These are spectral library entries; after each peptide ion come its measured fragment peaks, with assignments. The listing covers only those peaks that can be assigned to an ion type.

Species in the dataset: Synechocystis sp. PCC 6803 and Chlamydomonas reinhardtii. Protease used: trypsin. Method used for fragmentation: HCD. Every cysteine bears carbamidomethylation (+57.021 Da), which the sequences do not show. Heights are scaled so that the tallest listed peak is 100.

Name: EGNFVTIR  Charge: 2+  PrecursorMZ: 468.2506
120.080[33.8] "F immonium",
169.060[18.7] "b2-H2O",
175.119[30.7] "y1",
187.071[12.9] "b2",
283.103[54.5] "b3-H2O",
389.250[100.0] "y3",
430.173[18.0] "b4-H2O",
488.318[79.3] "y4",
635.386[50.9] "y5",
806.444[14.8] "y7"
Match confidence: firm, 99%